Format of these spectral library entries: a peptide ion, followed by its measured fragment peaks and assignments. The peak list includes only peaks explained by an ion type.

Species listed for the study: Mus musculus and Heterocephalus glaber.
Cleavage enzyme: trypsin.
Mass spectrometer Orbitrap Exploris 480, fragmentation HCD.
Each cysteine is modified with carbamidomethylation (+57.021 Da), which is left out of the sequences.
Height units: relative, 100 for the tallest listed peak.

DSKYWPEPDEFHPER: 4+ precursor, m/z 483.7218
add_peak(110.071, 25.7) <immonium H>
add_peak(136.076, 54.6) <immonium Y>
add_peak(159.092, 16.4) <immonium W>
add_peak(175.119, 45.5) <y1>
add_peak(401.215, 100.0) <y3>
add_peak(465.211, 21.6) <y7(2+)>
add_peak(476.214, 18.6) <b4-18>
add_peak(494.226, 20.3) <b4>
add_peak(513.737, 84.3) <y8(2+)>
add_peak(538.275, 37.0) <y4>
add_peak(652.310, 15.6) <a5>
add_peak(680.304, 38.6) <b5>
add_peak(685.345, 27.7) <y5>
add_peak(814.386, 16.5) <y6>
add_peak(929.410, 34.7) <y7>
add_peak(1026.457, 20.8) <y8>
Reliability: 0.99

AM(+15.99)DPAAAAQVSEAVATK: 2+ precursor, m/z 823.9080
add_peak(319.197, 53.8) <y3>
add_peak(334.109, 67.1) <b3>
add_peak(418.270, 33.1) <y4>
add_peak(489.301, 27.3) <y5>
add_peak(573.237, 37.9) <b6>
add_peak(644.268, 26.1) <b7>
add_peak(657.358, 44.2) <y14(2+)>
add_peak(705.377, 52.9) <y7>
add_peak(804.453, 31.9) <y8>
add_peak(932.508, 68.5) <y9>
add_peak(1003.542, 89.9) <y10>
add_peak(1074.579, 100.0) <y11>
add_peak(1145.607, 57.2) <y12>
add_peak(1313.695, 62.4) <y14>
Reliability: 0.99

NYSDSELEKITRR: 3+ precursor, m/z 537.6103
add_peak(136.076, 24.5) <immonium Y>
add_peak(175.119, 10.1) <y1>
add_peak(250.119, 37.7) <a2>
add_peak(261.087, 4.6) <b2-17>
add_peak(278.114, 5.8) <b2>
add_peak(337.228, 4.5) <y5(2+)>
add_peak(458.289, 10.5) <y7(2+)>
add_peak(522.812, 3.0) <y8(2+)>
add_peak(566.329, 44.1) <y9(2+)>
add_peak(614.836, 4.1) <y10-18(2+)>
add_peak(615.333, 5.0) <y10-17(2+)>
add_peak(623.842, 31.5) <y10(2+)>
add_peak(658.357, 8.4) <y11-18(2+)>
add_peak(658.848, 12.4) <y11-17(2+)>
add_peak(667.358, 100.0) <y11(2+)>
add_peak(748.891, 17.0) <y12(2+)>
Reliability: 0.99